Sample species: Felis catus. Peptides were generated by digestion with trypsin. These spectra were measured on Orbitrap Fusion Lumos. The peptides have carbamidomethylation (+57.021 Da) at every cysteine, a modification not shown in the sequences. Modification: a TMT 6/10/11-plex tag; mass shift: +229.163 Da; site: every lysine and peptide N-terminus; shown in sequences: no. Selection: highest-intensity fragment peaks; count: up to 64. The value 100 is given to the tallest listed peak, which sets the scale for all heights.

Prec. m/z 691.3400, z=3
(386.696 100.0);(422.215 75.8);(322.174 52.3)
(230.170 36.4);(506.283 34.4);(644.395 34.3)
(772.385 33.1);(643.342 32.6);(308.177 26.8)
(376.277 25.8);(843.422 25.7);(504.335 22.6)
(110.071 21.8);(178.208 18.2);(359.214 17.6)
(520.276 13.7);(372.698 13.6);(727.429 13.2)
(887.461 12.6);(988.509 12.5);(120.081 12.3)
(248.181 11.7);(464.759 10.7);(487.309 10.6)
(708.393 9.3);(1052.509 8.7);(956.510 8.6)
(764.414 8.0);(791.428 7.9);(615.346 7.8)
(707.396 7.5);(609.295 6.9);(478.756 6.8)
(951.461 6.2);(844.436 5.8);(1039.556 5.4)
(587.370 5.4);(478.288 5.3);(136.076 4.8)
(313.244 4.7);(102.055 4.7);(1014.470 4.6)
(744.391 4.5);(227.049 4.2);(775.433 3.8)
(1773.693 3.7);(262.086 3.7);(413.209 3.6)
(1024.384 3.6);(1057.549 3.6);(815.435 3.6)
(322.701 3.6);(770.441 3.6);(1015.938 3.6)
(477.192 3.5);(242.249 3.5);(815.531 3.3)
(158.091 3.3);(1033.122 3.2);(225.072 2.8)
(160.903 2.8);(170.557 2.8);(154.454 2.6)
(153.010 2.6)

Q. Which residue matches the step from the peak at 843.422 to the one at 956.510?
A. Between the peaks lies a gap of 113.088, matching leucine or isoleucine (L/I), for which the residue mass is 113.084.

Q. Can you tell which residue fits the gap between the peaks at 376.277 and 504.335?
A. A residue mass of 128.059, that of glutamine (Q), matches the observed gap of 128.058.

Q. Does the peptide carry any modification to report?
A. Yes, it carries oxidation on M9 and oxidation on M11.

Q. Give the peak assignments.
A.
m/z 376.277: y1
m/z 504.335: y2
m/z 708.393: y4
m/z 359.214: b1
m/z 506.283: b2
m/z 643.342: b3
m/z 322.174: b3^2
m/z 772.385: b4
m/z 386.696: b4^2
m/z 843.422: b5
m/z 422.215: b5^2
m/z 956.510: b6
m/z 478.756: b6^2
m/z 1057.549: b7
m/z 609.295: b8^2
m/z 487.309: y2-NH3
m/z 587.370: y3-CH4SO
m/z 644.395: y4-CH4SO
m/z 791.428: y5-CH4SO
m/z 951.461: y6-CH4SO
m/z 1052.509: y7-CH4SO
m/z 413.209: b5-H2O^2
m/z 520.276: b7-H2O^2
m/z 478.288: a2
m/z 615.346: a3
m/z 744.391: a4
m/z 262.086: TC internal
m/z 102.055: Imm-E
m/z 110.071: Imm-H
m/z 120.081: Imm-F
m/z 230.170: whole tag

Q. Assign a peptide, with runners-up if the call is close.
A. {"EFHEAITCM[+15.9949]GM[+15.9949]QK": "99%"}